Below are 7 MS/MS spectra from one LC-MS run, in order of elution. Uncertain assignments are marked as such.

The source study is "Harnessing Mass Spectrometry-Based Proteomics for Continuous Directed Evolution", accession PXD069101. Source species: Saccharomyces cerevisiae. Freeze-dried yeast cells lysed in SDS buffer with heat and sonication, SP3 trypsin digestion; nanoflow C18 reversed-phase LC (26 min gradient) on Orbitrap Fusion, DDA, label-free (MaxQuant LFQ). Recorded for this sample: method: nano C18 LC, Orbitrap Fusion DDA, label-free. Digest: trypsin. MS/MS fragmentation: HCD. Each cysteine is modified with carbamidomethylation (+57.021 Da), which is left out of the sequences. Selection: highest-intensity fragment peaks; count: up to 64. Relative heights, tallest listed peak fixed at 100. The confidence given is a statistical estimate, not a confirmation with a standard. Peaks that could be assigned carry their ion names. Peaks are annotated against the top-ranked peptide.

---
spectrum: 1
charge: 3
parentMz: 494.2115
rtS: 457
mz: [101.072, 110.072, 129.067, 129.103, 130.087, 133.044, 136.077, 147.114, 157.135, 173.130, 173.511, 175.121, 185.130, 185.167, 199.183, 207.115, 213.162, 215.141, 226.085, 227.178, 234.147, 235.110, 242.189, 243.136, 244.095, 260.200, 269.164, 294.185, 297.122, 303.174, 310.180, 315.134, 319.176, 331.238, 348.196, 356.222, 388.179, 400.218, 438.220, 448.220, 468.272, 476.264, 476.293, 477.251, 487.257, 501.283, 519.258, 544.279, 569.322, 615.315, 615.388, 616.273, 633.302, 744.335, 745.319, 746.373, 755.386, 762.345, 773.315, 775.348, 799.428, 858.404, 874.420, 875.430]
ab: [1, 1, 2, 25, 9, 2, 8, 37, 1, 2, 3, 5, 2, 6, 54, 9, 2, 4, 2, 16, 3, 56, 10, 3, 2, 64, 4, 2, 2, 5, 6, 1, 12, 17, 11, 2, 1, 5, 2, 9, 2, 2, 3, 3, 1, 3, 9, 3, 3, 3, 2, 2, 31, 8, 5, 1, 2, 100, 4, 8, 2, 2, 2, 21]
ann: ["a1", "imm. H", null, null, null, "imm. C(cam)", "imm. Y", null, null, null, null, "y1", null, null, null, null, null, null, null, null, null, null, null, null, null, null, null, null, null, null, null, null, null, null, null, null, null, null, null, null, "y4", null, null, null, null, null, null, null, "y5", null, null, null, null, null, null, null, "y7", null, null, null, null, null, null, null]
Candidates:
1. QCYNCGETGHVR | good
Mods: only the fixed ones; Molecular formula: C58H89N21O21S2; Calculated monoisotopic mass: 1479.5983 Da; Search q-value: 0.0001; Taxon: Saccharomyces cerevisiae; Stretches of unproven order: Q1-C5, G6-E7, G9-V11

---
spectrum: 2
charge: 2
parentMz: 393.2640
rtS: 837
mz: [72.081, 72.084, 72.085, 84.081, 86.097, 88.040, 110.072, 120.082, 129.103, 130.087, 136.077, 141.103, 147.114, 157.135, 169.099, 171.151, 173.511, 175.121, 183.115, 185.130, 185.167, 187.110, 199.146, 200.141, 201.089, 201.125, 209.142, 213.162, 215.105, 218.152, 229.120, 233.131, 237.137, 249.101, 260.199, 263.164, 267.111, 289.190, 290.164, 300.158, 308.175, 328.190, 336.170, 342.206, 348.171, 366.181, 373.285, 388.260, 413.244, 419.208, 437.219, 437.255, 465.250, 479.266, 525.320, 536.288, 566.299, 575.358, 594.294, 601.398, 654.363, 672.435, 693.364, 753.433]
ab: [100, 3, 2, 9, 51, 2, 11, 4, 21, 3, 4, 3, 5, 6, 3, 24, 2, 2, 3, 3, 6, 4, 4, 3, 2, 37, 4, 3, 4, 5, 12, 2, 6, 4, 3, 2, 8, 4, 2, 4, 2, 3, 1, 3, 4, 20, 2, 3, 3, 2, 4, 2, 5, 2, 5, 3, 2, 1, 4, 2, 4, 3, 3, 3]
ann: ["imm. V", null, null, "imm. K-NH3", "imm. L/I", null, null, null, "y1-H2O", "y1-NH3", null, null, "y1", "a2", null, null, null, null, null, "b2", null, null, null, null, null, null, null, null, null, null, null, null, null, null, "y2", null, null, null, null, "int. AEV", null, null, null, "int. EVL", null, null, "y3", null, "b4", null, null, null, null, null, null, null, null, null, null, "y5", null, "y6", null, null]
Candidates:
1. LAEVLIK | fair
2. LAEVLLK | speculative
Leucine and isoleucine cannot be told apart here.

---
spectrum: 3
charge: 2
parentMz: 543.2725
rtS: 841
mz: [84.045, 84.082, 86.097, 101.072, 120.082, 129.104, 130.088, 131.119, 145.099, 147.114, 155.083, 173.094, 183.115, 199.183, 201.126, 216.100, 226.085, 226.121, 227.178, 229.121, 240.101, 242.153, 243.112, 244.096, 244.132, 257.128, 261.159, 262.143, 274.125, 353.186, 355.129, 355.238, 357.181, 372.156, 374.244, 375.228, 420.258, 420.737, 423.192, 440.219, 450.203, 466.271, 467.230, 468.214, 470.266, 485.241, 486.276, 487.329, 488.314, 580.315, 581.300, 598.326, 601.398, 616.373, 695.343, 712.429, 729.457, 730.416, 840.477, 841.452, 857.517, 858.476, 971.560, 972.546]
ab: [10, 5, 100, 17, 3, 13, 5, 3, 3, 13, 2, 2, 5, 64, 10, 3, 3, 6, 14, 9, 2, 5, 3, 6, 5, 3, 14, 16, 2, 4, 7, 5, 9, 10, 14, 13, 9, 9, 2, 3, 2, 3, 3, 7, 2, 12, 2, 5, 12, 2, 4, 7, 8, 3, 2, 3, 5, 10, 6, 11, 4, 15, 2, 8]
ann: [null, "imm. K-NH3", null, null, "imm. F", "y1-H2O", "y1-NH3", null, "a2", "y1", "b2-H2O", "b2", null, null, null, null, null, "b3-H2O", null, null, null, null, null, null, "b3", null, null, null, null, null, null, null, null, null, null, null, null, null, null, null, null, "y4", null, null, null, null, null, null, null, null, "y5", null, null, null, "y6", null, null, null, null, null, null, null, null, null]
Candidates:
1. ATAFNDFATK | good
Mods: none; Molecular formula: C49H72N12O16; Calculated monoisotopic mass: 1084.5189 Da; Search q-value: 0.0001; Taxon: Saccharomyces cerevisiae; Stretches of unproven order: A1-T2, F7-T9

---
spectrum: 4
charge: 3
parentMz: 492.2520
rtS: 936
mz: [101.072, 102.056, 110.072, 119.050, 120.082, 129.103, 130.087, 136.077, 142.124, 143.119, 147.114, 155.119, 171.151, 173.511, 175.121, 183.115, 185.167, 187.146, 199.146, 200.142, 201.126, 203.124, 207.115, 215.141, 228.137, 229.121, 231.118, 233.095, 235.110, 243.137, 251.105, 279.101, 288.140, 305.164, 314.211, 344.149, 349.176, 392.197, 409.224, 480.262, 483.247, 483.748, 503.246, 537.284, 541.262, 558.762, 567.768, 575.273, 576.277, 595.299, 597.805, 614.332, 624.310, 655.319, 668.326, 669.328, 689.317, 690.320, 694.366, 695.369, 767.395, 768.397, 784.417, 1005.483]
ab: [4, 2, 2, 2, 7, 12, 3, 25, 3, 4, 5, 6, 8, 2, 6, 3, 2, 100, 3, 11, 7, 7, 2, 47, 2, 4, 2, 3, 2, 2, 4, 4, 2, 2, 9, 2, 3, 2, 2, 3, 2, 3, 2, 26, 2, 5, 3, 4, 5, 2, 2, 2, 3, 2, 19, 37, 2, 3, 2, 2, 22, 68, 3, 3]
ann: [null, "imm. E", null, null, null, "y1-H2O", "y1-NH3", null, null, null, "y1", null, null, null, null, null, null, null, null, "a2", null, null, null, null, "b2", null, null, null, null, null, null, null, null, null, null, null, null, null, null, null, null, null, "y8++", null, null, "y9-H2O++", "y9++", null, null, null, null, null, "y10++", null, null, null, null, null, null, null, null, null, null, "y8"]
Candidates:
1. NLLEDDEEELKK | good
Mods: none; Molecular formula: C62H103N15O26; Calculated monoisotopic mass: 1473.7199 Da; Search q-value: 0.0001; Taxon: Saccharomyces cerevisiae; Stretches of unproven order: N1-L2, D5-K11

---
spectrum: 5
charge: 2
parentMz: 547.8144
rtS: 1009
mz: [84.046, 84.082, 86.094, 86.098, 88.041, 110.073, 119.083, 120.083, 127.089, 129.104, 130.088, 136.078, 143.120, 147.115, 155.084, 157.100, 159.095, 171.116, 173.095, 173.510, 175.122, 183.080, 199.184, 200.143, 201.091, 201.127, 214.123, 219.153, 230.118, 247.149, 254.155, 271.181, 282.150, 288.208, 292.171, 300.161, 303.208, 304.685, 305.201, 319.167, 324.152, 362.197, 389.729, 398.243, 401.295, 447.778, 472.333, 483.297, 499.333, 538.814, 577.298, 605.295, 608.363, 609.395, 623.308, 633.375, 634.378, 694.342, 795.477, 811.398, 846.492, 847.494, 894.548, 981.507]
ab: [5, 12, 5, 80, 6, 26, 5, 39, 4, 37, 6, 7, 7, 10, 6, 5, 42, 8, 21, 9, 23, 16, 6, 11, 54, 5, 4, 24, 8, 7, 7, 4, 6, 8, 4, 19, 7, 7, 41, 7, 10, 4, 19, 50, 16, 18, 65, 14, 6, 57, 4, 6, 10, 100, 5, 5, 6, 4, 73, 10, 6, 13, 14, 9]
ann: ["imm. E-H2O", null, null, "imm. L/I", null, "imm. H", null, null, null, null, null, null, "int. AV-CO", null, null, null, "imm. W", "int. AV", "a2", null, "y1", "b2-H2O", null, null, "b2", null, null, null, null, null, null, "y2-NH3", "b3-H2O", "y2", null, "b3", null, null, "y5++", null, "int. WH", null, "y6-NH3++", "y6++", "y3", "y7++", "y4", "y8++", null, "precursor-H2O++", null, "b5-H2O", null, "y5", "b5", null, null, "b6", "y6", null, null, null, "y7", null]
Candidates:
1. EAVWHAIIR | firm
Mods: none; Molecular formula: C51H79N15O12; Calculated monoisotopic mass: 1093.6033 Da; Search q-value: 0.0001; Taxon: Saccharomyces cerevisiae; Stretches of unproven order: none

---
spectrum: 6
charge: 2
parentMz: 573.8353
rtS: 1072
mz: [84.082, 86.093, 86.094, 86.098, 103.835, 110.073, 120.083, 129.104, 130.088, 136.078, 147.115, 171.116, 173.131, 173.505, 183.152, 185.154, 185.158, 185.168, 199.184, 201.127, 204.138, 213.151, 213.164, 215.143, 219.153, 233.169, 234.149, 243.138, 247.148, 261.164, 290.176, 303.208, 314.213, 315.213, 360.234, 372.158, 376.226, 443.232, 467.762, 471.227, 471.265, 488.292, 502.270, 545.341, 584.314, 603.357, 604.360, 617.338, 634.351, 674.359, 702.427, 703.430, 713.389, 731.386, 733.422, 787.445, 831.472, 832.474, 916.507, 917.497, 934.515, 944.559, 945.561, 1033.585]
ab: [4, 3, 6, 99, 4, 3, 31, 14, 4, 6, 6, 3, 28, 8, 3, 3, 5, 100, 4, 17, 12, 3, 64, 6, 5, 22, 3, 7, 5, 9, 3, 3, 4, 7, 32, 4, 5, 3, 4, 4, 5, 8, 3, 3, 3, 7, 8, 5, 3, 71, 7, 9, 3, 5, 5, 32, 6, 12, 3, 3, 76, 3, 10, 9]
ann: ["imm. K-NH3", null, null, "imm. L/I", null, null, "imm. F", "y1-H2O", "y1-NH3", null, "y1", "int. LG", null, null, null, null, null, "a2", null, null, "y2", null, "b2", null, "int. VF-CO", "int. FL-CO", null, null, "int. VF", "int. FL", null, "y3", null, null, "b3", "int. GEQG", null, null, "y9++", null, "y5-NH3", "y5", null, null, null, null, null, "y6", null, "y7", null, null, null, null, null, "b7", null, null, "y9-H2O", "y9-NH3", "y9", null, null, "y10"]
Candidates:
1. IVFLGEQGVGK | firm
Mods: none; Molecular formula: C53H87N13O15; Calculated monoisotopic mass: 1145.6445 Da; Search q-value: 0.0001; Taxon: Saccharomyces cerevisiae; Stretches of unproven order: none

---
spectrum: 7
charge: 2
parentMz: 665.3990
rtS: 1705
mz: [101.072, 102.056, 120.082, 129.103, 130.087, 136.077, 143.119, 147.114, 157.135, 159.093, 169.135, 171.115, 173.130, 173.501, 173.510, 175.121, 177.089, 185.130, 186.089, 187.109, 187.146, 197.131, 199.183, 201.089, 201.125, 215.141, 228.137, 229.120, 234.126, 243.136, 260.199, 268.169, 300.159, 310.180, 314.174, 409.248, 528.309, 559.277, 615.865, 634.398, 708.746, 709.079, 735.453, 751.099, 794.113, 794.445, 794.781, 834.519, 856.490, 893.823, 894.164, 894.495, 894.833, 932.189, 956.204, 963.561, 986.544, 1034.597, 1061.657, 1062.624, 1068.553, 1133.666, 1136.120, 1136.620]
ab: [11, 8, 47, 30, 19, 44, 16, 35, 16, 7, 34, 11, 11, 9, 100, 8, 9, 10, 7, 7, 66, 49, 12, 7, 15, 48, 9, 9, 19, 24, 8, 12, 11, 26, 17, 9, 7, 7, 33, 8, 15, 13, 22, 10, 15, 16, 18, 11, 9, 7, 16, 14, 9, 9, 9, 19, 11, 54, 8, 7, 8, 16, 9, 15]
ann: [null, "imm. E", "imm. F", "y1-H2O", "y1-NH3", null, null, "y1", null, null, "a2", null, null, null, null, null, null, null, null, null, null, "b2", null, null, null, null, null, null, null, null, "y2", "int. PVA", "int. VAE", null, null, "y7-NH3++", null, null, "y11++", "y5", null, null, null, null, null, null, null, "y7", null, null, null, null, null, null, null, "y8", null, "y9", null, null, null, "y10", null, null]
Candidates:
1. VPVAESIINFIK | firm
Mods: none; Molecular formula: C63H104N14O17; Calculated monoisotopic mass: 1328.7704 Da; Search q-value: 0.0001; Taxon: Saccharomyces cerevisiae; Stretches of unproven order: S6-I7, I8-F10